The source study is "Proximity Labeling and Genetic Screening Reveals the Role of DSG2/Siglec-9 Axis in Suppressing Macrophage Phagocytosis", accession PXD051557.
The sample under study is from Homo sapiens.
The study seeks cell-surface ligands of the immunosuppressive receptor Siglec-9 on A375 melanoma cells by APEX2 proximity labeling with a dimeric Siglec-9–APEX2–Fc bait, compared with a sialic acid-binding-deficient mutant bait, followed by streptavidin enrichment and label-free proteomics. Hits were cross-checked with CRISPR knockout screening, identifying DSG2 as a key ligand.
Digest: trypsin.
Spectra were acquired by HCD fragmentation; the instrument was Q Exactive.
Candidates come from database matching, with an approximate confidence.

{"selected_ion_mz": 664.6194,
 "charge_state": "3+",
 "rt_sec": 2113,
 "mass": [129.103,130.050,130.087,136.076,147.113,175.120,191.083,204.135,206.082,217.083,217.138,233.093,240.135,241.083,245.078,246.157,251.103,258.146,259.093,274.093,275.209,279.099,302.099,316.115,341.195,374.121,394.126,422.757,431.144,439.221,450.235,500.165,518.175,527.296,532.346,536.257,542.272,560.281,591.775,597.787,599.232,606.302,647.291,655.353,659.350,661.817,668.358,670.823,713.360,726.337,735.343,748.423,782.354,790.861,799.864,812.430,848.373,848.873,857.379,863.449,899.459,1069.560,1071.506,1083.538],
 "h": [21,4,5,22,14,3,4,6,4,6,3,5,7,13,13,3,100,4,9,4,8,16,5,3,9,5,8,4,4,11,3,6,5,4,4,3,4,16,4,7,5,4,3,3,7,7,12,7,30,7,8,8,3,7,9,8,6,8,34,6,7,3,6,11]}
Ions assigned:
m/z 129.103: y1-H2O+
m/z 130.087: y1-NH3+
m/z 136.076: immonium Y
m/z 147.113: y1+
m/z 217.083: internal SE
m/z 240.135: internal EK-H2O
m/z 241.083: internal EE-H2O
m/z 245.078: internal DE
m/z 251.103: a2+
m/z 258.146: internal EK
m/z 259.093: internal EE
m/z 275.209: y2+
m/z 279.099: b2+
m/z 374.121: internal DEE
m/z 394.126: b3+
m/z 532.346: y4+
m/z 542.272: y9++
m/z 597.787: y10-NH3++
m/z 606.302: y10++
m/z 661.817: y11-H2O++
m/z 670.823: y11++
m/z 726.337: y12-H2O++
m/z 735.343: y12++
m/z 748.423: y6+
m/z 790.861: y13-H2O++
m/z 799.864: y13++
m/z 848.373: y14-H2O++
m/z 848.873: y14-NH3++
m/z 857.379: y14++
m/z 863.449: y7+
m/z 1083.538: y9+
What it could be:
  DYDEEEQGYDSEKEKK [almost certain]
Modifications: none
Explained intensity: 66%
Residues whose order the peaks leave open: D1-Y2, G8-Y9, S11-E12, K13-E14